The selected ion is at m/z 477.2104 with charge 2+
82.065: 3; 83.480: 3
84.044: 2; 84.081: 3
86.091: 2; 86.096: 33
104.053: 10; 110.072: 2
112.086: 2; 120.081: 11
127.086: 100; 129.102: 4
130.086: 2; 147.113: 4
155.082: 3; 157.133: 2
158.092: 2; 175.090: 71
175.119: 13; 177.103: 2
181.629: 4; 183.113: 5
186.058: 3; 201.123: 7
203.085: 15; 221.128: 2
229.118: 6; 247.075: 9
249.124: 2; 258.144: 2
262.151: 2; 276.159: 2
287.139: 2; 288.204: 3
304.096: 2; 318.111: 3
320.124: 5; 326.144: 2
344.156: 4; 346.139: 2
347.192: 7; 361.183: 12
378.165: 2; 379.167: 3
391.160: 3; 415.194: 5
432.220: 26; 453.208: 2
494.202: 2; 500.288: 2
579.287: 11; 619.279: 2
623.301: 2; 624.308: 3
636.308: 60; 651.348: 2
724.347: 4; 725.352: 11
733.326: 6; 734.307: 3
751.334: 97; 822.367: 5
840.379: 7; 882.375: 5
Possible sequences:
1) AMDGFAGER (prob. 0.99)
Modified residues: none | Formula: C39H60N12O14S | Theoretical neutral mass: 952.4073 Da | Mass error: -1.1 ppm | Share of listed intensity explained: 59% | Bond coverage: 7 of 8 | Stretches of unproven order: G7-E8
Ions assigned:
82.065: 3 <?>; 83.480: 3 <?>
84.044: 2 <Imm-E-H2O>; 84.081: 3 <?>
86.091: 2 <?>; 86.096: 33 <?>
104.053: 10 <Imm-M>; 110.072: 2 <?>
112.086: 2 <Imm-R-NH3>; 120.081: 11 <Imm-F>
127.086: 100 <?>; 129.102: 4 <?>
130.086: 2 <?>; 147.113: 4 <?>
155.082: 3 <?>; 157.133: 2 <?>
158.092: 2 <y1-NH3>; 175.090: 71 <a2>
175.119: 13 <y1>; 177.103: 2 <?>
181.629: 4 <?>; 183.113: 5 <?>
186.058: 3 <?>; 201.123: 7 <?>
203.085: 15 <b2>; 221.128: 2 <?>
229.118: 6 <?>; 247.075: 9 <internal-MD>
249.124: 2 <?>; 258.144: 2 <?>
262.151: 2 <?>; 276.159: 2 <?>
287.139: 2 <?>; 288.204: 3 <?>
304.096: 2 <internal-MDG>; 318.111: 3 <b3>
320.124: 5 <internal-DGF>; 326.144: 2 <?>
344.156: 4 <y3-NH3>; 346.139: 2 <?>
347.192: 7 <?>; 361.183: 12 <y3>
378.165: 2 <?>; 379.167: 3 <?>
391.160: 3 <internal-DGFA>; 415.194: 5 <y4-NH3>
432.220: 26 <y4>; 453.208: 2 <?>
494.202: 2 <?>; 500.288: 2 <?>
579.287: 11 <y5>; 619.279: 2 <y6-NH3>
623.301: 2 <?>; 624.308: 3 <?>
636.308: 60 <y6>; 651.348: 2 <?>
724.347: 4 <?>; 725.352: 11 <?>
733.326: 6 <y7-H2O>; 734.307: 3 <y7-NH3>
751.334: 97 <y7>; 822.367: 5 <?>
840.379: 7 <?>; 882.375: 5 <y8>

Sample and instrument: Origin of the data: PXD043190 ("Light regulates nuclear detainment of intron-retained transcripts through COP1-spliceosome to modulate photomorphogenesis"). The sample under study is from Arabidopsis thaliana. Recorded for this sample: genotype: DCS3 overexpression (HA tag); treatment: immunoprecipitation bait DCS3 (HA tag). Proteins were subjected to digestion with trypsin. For these measurements the instrument was Orbitrap Fusion and fragmentation was done by HCD.